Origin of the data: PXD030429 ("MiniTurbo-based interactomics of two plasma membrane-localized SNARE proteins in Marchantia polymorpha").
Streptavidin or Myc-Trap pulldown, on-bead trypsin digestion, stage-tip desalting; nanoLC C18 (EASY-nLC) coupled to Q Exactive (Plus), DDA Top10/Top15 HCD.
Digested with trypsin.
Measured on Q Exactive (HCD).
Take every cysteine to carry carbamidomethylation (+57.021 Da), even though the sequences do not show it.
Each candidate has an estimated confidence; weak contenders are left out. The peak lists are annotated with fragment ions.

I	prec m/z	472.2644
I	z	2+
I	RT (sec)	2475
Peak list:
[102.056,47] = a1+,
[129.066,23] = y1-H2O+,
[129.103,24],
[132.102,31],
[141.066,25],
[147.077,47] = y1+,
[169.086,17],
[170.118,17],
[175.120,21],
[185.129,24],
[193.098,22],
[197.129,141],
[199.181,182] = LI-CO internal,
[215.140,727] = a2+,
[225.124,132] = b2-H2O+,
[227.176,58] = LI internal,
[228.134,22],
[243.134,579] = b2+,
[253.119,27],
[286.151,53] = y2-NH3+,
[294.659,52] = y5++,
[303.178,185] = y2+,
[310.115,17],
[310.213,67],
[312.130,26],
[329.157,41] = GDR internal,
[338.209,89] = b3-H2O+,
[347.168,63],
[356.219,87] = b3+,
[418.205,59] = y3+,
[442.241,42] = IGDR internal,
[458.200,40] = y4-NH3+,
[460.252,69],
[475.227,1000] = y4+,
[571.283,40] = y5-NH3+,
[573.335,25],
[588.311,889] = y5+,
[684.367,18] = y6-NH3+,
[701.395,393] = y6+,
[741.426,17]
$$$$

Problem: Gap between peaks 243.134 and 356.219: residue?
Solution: Difference 113.085, in line with leucine or isoleucine (L/I) (residue mass 113.084).

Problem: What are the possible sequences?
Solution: ELIIGDRQ
Assignment confidence: 0.99